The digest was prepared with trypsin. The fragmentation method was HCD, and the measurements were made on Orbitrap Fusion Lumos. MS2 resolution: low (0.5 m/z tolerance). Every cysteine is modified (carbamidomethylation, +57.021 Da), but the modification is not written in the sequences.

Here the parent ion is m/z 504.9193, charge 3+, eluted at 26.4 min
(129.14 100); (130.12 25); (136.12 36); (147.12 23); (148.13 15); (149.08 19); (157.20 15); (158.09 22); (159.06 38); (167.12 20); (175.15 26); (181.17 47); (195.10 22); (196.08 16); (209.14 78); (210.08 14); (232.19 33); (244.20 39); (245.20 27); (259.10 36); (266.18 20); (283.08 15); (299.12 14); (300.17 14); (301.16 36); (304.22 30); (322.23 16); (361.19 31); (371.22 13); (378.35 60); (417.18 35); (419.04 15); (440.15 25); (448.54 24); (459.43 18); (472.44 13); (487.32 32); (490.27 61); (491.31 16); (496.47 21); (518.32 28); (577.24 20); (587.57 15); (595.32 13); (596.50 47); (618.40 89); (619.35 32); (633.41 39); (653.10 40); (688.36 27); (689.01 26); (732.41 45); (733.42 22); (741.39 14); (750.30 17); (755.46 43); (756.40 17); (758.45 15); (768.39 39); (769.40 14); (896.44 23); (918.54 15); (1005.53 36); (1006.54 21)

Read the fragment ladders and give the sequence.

A neutral mass of 1511.736 Da follows from the precursor at m/z 504.9193 with charge 3+.

From a start of water plus a proton (19.018), the y ions read from the C-terminal end:
y1 175.15: +156.13 = R
y2 232.19: +57.04 = G
y3 361.19: +129.00 = E
y4 490.27: +129.08 = E
y5 618.40: +128.13 = K/Q
y6 755.46: +137.06 = H
y7 918.54: +163.08 = Y
y8 1005.53: +86.99 = S
Remainder from the last y ion to MH+: 507.21 = a stretch that the mass alone does not identify

b ions read from the N-terminal end; the starting point is a proton (1.007):
b2 209.14: +208.13 = a gap (could be A + H, in either order)
b3 322.23: +113.09 = L/I
b5 595.32: +273.09 = a gap (could be C(+57.02) + L/I, or S + W, in either order)
b6 758.45: +163.13 = Y

From b 322.23, y 1005.53 and the neutral mass: 185.99 = W

Reading, N- to C-terminus: [208.13 Da]LWSYH(K/Q)EEGR (unresolved stretches are given as masses). Read L as L or I.

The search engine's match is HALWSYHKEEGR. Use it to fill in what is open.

HA weighs 208.096, for the gap of 208.13.
Its calculated mass is 1511.727 Da, and the precursor gives 1511.736.

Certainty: 0.99
Fragment matches: 175.15 y1; 232.19 y2; 361.19 y3; 490.27 y4; 618.40 y5; 755.46 y6; 378.35 y6++; 918.54 y7; 1005.53 y8; 596.50 y9++; 653.10 y10++; 688.36 y11++; 209.14 b2; 322.23 b3; 595.32 b5; 758.45 b6; 448.54 b7++; 158.09 y1-NH3; 304.22 b3-H2O; 181.17 a2; 577.24 b5-H2O or b9++; 136.12 Y immonium; 159.06 W immonium; 491.31 y4 M+1; 619.35 y5 M+1; 756.40 y6 M+1; 1006.54 y8 M+1